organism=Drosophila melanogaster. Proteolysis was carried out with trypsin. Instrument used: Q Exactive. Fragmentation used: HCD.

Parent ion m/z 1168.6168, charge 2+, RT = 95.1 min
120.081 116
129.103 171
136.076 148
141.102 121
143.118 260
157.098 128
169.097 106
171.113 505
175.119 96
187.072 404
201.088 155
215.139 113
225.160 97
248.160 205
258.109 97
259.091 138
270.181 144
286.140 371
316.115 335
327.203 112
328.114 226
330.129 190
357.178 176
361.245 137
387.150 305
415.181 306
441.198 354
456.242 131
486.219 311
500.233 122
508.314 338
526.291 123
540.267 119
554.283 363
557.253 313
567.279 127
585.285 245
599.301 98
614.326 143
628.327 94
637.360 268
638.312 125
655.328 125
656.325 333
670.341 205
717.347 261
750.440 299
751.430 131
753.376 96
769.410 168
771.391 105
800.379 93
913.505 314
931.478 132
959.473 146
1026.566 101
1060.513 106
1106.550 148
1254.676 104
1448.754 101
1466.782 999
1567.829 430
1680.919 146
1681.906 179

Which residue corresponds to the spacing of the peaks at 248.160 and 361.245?
Spacing 113.085 -> leucine or isoleucine (L/I), residue mass 113.084.

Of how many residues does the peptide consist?
Residues: 21.

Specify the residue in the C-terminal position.
Residue: lysine (K).

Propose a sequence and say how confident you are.
AVVGEEALTPDDLLYLEFLTK - near certain

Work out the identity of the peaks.
- 248.160: y_2+
- 361.245: y_3+
- 508.314: y_4+
- 637.360: y_5+
- 750.440: y_6+
- 913.505: y_7+
- 1466.782: y_12+
- 1567.829: y_13+
- 1680.919: y_14+
- 171.113: b_2+
- 270.181: b_3+
- 327.203: b_4+
- 456.242: b_5+
- 585.285: b_6+
- 656.325: b_7+
- 769.410: b_8+
- 129.103: y_1-H2O+
- 1448.754: y_12-H2O+
- 567.279: b_6-H2O+
- 638.312: b_7-H2O+
- 143.118: a_2+
- 628.327: a_7+
- 157.098: internal-VG
- 187.072: internal-GE
- 201.088: internal-EA
- 215.139: internal-LT
- 259.091: internal-EE
- 286.140: internal-VGE
- 316.115: internal-GEE
- 328.114: internal-PDD
- 330.129: internal-EEA
- 387.150: internal-GEEA
- 415.181: internal-VGEE
- 441.198: internal-PDDL
- 554.283: internal-PDDLL
- 717.347: internal-PDDLLY
- 120.081: Imm-F
- 136.076: Imm-Y

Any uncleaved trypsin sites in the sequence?
No site was missed.

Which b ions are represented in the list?
b2, b3, b4, b5, b6, b7 and b8.

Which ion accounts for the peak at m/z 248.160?
Identity of m/z 248.160: y_2+ - the last 2 residues (TK), charge 1+.

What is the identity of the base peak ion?
Peak at m/z 1466.782, assigned y_12+: the last 12 residues (PDDLLYLEFLTK), charge 1+.